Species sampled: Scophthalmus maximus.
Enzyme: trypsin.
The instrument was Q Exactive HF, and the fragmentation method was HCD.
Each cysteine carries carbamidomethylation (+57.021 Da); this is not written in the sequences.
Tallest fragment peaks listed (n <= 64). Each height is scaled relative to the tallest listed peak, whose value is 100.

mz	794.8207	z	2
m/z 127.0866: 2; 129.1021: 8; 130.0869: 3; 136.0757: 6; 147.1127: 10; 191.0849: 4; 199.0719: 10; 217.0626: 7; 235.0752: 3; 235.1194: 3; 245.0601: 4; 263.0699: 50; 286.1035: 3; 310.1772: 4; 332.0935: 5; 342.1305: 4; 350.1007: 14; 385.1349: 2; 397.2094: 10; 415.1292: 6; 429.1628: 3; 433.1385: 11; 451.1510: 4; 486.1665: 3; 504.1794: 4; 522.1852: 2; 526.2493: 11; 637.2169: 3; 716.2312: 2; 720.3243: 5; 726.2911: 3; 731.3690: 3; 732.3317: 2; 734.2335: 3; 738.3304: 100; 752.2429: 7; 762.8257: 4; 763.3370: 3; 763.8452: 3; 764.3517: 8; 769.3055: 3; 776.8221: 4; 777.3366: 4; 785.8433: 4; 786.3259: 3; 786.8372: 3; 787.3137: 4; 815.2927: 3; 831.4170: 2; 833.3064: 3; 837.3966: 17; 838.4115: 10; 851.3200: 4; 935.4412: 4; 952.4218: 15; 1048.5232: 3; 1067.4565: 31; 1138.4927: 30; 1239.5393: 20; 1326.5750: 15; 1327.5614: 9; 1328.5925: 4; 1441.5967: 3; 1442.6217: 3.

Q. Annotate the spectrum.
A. y1-H2O+ (129.1021), y1-NH3+ (130.0869), imm(Y) (136.0757), y1+ (147.1127), b2-CH4SO+ (199.0719), a2+ (235.0752), b2-H2O+ (245.0601), b2+ (263.0699), b3-CH4SO+ (286.1035), y2+ (310.1772), b3-H2O+ (332.0935), int PDE (342.1305), b3+ (350.1007), y3+ (397.2094), int PDES (429.1628), b4-H2O+ (433.1385), b4+ (451.1510), b5-H2O+ (504.1794), b5+ (522.1852), y4+ (526.2493), b6+ (637.2169), y6-H2O+ (720.3243), b7-H2O+ (734.2335), y6+ (738.3304), b7+ (752.2429), precursor-CH4SO++ (762.8257), b8-CH4SO+ (787.3137), b8-H2O+ (833.3064), y7+ (837.3966), b8+ (851.3200), y8+ (952.4218), y9+ (1067.4565), y10+ (1138.4927), y11+ (1239.5393), y12+ (1326.5750), y13+ (1441.5967)

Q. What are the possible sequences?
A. {"M(ox)DSTAN(deam)DVPDESYK": "secure"}

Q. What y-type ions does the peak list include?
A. y1, y2, y3, y4, y6, y7, y8, y9, y10, y11, y12 and y13.

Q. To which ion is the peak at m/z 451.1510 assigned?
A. Ion: b4+. m/z: 451.1510. Corresponds to the first 4 residues (MDST), charge 1+.

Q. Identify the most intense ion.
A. At m/z 738.3304: y6+, corresponding to the last 6 residues (PDESYK), charge 1+.